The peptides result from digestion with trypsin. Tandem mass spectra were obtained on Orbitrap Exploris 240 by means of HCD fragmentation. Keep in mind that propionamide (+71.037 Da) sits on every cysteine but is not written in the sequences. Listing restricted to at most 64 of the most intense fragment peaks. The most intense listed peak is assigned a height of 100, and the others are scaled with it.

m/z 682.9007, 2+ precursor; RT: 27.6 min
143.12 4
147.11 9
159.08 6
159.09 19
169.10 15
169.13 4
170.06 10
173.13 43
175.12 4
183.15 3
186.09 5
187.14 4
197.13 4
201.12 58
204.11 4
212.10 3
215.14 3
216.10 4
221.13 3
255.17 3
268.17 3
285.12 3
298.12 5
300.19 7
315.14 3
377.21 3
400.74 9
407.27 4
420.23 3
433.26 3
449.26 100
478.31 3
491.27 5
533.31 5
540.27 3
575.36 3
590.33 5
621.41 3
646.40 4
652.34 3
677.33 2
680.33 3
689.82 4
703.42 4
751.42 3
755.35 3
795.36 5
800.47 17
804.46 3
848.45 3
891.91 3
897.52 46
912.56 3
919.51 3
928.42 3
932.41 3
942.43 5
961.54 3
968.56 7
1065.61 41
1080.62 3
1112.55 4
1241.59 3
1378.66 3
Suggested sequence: SIVPAPPLVACVK (confidence 99%)
Molecular formula: C63H109N15O16S | Error: -2.1 ppm | Share of listed intensity explained: 70% | Cleavages seen: 10 of 12 | Precursor neutral mass: 1363.787 Da | Order not fixed by the main ion series: S1-I2, C11-V12
Ions assigned:
449.26 y8(2+)
201.12 b2
897.52 y8
173.13 a2
1065.61 y10
800.47 y7
169.10 internal PA
147.11 y1
400.74 y7(2+)
968.56 y9
300.19 b3
491.27 y4
590.33 y5
533.31 y10(2+)
197.13 internal VP
703.42 y6
407.27 internal PPLV
169.13 internal VP-28
268.17 internal VPA
420.23 y3
478.31 internal PPLVA
575.36 internal PAPPLV